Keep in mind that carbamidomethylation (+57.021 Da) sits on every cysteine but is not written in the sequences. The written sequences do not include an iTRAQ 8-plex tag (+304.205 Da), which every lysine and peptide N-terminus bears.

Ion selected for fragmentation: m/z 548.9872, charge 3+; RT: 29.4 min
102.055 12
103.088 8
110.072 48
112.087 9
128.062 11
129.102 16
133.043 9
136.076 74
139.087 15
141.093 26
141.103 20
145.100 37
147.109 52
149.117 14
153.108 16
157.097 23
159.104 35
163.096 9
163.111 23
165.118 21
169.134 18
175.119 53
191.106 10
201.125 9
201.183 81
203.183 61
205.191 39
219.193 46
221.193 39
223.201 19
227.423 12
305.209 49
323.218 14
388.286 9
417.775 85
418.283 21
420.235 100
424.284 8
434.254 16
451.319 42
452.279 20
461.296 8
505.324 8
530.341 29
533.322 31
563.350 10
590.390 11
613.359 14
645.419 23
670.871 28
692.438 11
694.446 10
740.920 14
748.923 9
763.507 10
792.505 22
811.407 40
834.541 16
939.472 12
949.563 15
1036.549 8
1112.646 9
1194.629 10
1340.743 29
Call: DLYDAGVKR (99%)
Modifications: only the fixed ones
Monoisotopic mass: 1643.9456 Da
Mass error: -3.6 ppm
Matched intensity: 33%
Bonds covered: 7 of 8
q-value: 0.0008
Observed mass: 1643.940 Da
Identified fragments:
* 420.24 = b1
* 417.78 = y5^2
* 136.08 = Y immonium
* 175.12 = y1
* 305.21 = whole tag
* 811.41 = b4
* 533.32 = b2
* 834.54 = y5
* 949.56 = y6
* 613.36 = y8^2
* 939.47 = b6
* 590.39 = y2-NH3
* 763.51 = y4
* 112.09 = R-NH3 immonium
* 1112.65 = y7
* 505.32 = a2

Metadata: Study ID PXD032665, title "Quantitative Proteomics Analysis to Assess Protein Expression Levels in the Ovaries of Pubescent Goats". The sample was sourced from Capra hircus. Sample details: strain: Anhui white goat; material: ovary; itraq mix: prepubertal and pubertal ovaries. The peptides result from digestion with trypsin. Instrument of acquisition: Q Exactive HF.